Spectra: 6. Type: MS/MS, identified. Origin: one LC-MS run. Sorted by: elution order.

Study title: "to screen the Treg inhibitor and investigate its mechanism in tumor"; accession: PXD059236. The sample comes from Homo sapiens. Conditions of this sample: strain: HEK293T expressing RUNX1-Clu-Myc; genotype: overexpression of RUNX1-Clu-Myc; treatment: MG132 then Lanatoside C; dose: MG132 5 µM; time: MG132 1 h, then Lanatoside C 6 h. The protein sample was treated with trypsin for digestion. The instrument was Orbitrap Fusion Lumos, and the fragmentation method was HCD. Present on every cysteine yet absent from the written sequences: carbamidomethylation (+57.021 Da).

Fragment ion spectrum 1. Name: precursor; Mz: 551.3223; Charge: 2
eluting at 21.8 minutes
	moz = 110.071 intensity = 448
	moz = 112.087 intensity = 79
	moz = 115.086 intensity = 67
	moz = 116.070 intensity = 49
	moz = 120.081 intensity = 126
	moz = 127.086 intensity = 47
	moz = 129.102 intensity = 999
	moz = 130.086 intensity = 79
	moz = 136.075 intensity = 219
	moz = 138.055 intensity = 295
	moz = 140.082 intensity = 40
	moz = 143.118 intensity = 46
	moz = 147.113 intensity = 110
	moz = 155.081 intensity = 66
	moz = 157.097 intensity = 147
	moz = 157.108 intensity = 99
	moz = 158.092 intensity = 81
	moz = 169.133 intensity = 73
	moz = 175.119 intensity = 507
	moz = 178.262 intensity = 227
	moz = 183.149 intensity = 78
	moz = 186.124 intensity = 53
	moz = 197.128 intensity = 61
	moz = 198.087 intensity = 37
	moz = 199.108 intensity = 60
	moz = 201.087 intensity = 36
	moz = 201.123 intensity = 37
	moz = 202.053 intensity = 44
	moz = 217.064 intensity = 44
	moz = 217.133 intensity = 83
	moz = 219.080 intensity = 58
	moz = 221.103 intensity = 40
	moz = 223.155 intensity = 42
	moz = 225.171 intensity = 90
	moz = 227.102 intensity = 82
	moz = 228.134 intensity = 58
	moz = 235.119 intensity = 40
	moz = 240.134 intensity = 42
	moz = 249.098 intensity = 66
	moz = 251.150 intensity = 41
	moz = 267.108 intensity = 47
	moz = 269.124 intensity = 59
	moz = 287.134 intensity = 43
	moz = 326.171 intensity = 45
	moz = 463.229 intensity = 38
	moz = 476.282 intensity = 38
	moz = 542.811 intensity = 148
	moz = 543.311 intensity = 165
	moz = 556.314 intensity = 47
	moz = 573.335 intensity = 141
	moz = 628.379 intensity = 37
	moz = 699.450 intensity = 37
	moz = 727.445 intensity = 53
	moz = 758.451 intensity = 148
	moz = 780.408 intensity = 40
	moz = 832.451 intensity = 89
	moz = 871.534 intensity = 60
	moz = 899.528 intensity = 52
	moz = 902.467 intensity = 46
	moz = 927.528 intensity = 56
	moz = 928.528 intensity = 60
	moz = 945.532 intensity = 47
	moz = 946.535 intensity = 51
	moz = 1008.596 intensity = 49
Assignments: y1 +R at 175.119, y8 at 832.451, y9 +I at 945.532, b6 at 628.379, b7 +V at 727.445, b9 +AE at 927.528, y1-H2O at 157.108, y1-NH3 at 158.092, y2-NH3 at 287.134, a7 at 699.450, a9 at 899.528, prec-NH3^2 at 542.811, imm(R-NH3) at 112.087, prec-NH3^2 iso1 at 543.311, b9 iso1 at 928.528, y9 iso1 at 946.535
Best candidate: RISAISVAER 0.99

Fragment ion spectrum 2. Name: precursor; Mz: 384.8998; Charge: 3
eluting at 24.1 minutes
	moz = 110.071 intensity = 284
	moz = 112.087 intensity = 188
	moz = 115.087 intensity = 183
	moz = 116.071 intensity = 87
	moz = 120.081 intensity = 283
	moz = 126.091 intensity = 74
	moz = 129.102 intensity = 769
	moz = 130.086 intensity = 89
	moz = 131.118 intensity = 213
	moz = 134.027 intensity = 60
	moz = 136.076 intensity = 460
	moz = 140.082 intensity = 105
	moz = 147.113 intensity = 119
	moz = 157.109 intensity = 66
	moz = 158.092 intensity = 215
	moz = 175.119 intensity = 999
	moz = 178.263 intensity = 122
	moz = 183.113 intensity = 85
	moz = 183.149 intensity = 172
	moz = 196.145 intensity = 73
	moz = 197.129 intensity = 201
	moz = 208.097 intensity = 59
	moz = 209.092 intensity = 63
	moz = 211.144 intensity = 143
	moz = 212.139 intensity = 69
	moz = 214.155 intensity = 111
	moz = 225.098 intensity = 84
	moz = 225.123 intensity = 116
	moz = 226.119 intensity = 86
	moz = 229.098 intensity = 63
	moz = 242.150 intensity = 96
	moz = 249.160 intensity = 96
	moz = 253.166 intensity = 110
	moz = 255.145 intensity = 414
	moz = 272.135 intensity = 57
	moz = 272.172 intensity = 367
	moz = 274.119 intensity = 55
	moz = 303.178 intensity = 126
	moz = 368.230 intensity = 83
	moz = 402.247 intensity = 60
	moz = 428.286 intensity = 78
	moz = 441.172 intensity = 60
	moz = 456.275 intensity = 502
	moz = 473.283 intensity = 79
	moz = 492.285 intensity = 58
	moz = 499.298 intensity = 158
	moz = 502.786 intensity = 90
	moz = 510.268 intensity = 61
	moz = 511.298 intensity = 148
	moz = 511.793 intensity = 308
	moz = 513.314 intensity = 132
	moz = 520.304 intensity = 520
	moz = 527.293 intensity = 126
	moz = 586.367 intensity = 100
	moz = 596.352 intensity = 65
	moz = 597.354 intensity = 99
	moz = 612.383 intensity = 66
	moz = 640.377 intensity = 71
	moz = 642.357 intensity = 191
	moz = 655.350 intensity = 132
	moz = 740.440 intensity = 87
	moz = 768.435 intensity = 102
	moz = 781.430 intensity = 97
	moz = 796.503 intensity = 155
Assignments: y1 +R at 175.119, y2 +P at 272.172, y4 +QL at 513.314, y5 +E at 642.357, y7^2 +LR at 456.275, y8^2 +Q at 520.304, b2 +IQ at 242.150, b5 +LRE at 640.377, b6 +Q at 768.435, y1-H2O at 157.109, y1-NH3 at 158.092, y2-NH3 at 255.145, y3-NH3 at 368.230, y6-NH3 at 781.430, y8-H2O^2 at 511.298, y8-NH3^2 at 511.793, b2-NH3 at 225.123, a2 at 214.155, a5 at 612.383, a6 at 740.440, LP-CO internal at 183.149, LP internal at 211.144, QLRE internal at 527.293, imm(R-NH3) at 112.087
Best candidate: IQLREQLPR 0.99
Another precursor seems to contribute: DTSHIPPLNR, charge 3, m/z 383.87; its peaks: y3 at 402.247, b4 at 441.172, y4 at 499.298, y5 at 596.352

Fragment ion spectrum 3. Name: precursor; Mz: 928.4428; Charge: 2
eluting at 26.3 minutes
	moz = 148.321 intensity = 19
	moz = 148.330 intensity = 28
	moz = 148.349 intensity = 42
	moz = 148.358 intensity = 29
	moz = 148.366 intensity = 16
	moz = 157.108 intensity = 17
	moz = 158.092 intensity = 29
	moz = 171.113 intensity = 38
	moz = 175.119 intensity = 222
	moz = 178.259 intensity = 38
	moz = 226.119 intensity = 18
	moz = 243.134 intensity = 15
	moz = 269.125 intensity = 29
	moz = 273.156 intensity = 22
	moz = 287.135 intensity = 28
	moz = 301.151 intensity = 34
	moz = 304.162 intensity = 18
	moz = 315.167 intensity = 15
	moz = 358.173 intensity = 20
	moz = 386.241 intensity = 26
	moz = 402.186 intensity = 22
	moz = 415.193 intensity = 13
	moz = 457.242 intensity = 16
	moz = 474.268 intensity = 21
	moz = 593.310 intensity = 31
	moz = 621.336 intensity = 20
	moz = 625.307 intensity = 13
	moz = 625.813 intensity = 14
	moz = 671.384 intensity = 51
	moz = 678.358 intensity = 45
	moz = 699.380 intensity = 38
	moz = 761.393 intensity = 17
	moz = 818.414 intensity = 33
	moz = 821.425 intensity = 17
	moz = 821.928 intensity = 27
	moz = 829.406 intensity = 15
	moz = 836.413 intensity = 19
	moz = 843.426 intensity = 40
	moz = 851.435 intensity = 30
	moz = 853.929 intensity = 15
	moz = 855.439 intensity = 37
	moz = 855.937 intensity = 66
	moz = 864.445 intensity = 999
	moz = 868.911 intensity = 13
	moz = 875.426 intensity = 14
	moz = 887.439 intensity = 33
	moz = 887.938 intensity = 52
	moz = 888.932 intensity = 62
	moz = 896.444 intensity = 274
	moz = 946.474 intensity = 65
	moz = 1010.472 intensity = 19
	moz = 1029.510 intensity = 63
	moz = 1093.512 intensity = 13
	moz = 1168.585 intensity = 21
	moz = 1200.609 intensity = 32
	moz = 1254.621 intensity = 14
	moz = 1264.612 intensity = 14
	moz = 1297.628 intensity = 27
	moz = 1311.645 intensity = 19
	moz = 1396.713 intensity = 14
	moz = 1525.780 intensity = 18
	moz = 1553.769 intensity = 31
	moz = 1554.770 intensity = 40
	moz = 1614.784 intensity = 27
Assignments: y1 +R at 175.119, y2 +E at 304.162, y4 +GL at 474.268, y5 +F at 621.336, y6 +G at 678.358, y10 at 1010.472, b2 +IG at 171.113, b4 +SG at 315.167, b7 +VER at 699.380, y1-H2O at 157.108, y1-NH3 at 158.092, y2-NH3 at 287.135, y4-NH3 at 457.242, y7-CH4SO at 761.393, y8-CH4SO at 818.414, y10-CH4SO at 946.474, y11-CH4SO at 1093.512, a7 at 671.384, prec-CH4SO^2 at 896.444
Best candidate: IGSGVERM[+15.9949]GAGM[+15.9949]GFGLER 0.99

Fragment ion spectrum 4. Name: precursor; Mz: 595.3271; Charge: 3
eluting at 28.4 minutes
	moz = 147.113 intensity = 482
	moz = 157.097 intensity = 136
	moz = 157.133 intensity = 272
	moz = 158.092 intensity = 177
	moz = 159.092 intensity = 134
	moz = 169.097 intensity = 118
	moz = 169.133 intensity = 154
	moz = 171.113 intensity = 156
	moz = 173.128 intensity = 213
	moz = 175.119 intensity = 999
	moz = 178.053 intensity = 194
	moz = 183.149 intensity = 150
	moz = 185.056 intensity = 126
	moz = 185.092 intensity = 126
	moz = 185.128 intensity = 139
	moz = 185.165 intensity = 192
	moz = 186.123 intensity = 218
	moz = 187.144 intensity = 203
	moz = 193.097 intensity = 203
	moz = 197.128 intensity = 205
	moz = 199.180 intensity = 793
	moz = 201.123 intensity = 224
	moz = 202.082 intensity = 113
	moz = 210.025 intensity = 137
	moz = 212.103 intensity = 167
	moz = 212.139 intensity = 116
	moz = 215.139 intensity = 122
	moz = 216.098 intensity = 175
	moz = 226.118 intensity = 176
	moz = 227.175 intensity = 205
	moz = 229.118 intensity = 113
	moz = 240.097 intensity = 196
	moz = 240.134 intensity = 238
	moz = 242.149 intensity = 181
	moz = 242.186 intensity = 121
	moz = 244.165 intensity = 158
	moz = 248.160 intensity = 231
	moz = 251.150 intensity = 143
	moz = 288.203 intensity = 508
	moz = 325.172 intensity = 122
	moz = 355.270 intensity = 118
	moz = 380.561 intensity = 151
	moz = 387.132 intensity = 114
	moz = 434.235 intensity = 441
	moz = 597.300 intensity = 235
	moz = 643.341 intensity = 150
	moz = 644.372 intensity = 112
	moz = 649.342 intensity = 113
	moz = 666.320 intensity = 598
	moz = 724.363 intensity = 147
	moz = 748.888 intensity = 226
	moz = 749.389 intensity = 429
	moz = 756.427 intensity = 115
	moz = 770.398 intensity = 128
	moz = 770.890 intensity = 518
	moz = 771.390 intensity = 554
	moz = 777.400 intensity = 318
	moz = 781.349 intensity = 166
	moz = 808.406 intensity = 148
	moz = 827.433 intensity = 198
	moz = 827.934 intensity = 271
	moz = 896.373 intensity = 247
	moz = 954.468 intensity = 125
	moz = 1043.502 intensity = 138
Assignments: y1 +R at 175.119, y2 +L at 288.203, y5 +PEE at 643.341, y6 +L at 756.427, b2 +LL at 227.175, b13^2 at 748.888, y1-NH3 at 158.092, y13-H2O^2 at 770.398, y13-NH3^2 at 770.890, y14-NH3^2 at 827.433, a2 at 199.180, y13-NH3^2 iso1 at 771.390, y14-NH3^2 iso1 at 827.934
Best candidate: LLSSEDRARLPEELR 0.90

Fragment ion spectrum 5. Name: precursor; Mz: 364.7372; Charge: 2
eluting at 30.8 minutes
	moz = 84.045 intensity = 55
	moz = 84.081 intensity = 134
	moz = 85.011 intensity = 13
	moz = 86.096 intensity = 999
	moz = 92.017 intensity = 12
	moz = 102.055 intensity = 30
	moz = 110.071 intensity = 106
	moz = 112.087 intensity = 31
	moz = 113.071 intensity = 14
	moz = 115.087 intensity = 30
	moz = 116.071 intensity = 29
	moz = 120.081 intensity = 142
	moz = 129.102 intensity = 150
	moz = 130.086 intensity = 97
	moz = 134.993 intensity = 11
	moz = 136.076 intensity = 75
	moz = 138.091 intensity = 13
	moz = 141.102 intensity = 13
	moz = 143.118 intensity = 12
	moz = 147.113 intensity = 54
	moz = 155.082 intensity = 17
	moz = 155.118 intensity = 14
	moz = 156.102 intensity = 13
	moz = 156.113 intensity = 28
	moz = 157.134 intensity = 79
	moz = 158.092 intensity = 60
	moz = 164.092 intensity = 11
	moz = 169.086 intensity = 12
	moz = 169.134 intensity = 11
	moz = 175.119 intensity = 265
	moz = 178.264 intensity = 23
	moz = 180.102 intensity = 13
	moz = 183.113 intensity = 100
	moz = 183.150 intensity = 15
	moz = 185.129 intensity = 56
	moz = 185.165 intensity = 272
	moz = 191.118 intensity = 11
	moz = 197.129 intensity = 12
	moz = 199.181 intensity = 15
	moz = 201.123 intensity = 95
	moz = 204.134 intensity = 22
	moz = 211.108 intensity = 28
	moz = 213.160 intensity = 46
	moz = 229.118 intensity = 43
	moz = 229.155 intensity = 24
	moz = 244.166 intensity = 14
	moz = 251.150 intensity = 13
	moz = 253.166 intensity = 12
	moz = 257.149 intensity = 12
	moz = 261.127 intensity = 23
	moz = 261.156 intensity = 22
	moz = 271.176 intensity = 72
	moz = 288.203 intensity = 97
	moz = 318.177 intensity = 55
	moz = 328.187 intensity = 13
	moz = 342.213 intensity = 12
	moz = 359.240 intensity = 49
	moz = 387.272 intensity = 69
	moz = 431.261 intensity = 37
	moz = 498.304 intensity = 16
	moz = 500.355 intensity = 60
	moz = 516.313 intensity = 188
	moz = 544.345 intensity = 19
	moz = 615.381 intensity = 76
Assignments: y1 +K at 147.113, y2 +G at 204.134, y3 +G at 261.156, y4 +G at 318.177, y5 +L at 431.261, y6 +L at 544.345, y7 +A at 615.381, b2 +IA at 185.129, y1-H2O at 129.102, y1-NH3 at 130.086, a2 at 157.134, imm(K-NH3) at 84.081, imm(L/I) at 86.096
Best candidate: IALLGGGK 0.99

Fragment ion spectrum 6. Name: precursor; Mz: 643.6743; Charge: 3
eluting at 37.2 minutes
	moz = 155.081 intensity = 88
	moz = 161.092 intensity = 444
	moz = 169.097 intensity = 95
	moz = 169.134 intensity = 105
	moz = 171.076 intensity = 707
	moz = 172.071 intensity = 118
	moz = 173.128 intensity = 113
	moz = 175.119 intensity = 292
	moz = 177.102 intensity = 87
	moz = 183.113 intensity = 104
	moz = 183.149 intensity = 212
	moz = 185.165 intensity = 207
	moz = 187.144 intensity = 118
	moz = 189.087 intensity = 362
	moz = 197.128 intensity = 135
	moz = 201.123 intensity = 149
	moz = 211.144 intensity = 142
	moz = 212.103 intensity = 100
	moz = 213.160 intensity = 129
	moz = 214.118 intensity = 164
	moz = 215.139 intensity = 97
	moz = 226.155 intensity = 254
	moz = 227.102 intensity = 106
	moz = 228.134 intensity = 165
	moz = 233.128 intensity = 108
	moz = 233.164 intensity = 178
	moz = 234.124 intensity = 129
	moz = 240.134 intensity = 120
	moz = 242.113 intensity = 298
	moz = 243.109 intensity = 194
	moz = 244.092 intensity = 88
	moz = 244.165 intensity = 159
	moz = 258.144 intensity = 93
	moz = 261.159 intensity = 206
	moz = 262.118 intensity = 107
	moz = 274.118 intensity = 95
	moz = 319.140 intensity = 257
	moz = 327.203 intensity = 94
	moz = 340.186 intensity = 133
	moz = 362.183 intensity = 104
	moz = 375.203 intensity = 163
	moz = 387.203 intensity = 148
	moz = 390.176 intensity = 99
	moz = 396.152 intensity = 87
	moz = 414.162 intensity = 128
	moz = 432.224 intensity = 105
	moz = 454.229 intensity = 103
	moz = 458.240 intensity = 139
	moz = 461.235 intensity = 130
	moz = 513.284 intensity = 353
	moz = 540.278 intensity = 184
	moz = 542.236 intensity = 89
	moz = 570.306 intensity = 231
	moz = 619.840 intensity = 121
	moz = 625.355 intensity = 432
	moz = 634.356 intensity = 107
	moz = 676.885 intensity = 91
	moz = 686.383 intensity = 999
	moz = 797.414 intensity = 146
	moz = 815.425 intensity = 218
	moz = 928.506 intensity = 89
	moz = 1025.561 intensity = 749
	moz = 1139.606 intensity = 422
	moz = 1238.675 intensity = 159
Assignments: y4 at 461.235, y6 +PK at 686.383, y7 +E at 815.425, y8 +L at 928.506, y9 +P at 1025.561, y9^2 at 513.284, y10 +N at 1139.606, y10^2 at 570.306, y11 +V at 1238.675, y11^2 at 619.840, b2 +ST at 189.087, y2-H2O at 258.144, y7-H2O at 797.414, b2-H2O at 171.076, b3-H2O at 242.113, b5-NH3 at 414.162, a2 at 161.092, GN internal at 172.071, PL-CO internal at 183.149, LV-CO internal at 185.165, PL internal at 211.144, NP internal at 212.103, LV internal at 213.160, VN internal at 214.118, PK internal at 226.155, EP internal at 227.102, FL-CO internal at 233.164, NF-CO internal at 234.124, AGN internal at 243.109, FL internal at 261.159, NF internal at 262.118, GNF internal at 319.140, LVN internal at 327.203, PLE internal at 340.186, NFL internal at 375.203, AGNF internal at 390.176, GNFL internal at 432.224, NPLE internal at 454.229, PKNAE internal at 540.278
Best candidate: STAGNFLVNPLEPKNAEK 0.90